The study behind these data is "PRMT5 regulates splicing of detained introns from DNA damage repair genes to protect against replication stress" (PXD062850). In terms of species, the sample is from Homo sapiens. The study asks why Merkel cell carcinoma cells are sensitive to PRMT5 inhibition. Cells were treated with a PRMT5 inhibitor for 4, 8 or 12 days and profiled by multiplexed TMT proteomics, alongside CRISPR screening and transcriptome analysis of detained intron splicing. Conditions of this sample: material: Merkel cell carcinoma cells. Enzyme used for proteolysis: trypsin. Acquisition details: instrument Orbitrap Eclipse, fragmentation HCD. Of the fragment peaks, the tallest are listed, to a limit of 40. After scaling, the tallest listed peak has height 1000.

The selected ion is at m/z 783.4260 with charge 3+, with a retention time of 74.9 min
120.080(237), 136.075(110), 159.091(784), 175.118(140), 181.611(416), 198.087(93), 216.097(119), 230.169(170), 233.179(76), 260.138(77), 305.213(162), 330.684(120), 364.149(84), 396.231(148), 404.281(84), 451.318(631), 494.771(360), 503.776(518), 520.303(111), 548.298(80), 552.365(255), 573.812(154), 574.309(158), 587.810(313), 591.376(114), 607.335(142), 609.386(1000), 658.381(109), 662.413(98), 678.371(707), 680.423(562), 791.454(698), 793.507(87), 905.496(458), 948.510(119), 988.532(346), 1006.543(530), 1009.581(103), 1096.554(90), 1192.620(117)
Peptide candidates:
- (tmtpro)-SQSAINTWFTDLAGTK(tmtpro) - 99%
Modified residues: a TMTpro tag on the N-terminus and a TMTpro tag on K16; Calculated monoisotopic mass: 2347.2669 Da; Matched intensity: 70%; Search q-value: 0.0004; Observed mass: 2347.256 Da
Annotation:
m/z 451.318: y1
m/z 552.365: y2
m/z 609.386: y3
m/z 680.423: y4
m/z 793.507: y5
m/z 1009.581: y7
m/z 520.303: b2
m/z 607.335: b3
m/z 678.371: b4
m/z 791.454: b5
m/z 905.496: b6
m/z 1006.543: b7
m/z 1192.620: b8
m/z 591.376: y3-H2O
m/z 662.413: y4-H2O
m/z 988.532: b7-H2O
m/z 198.087: QS-H2O internal
m/z 216.097: QS internal
m/z 364.149: FTD internal
m/z 120.080: F immonium
m/z 159.091: W immonium
m/z 305.213: whole tag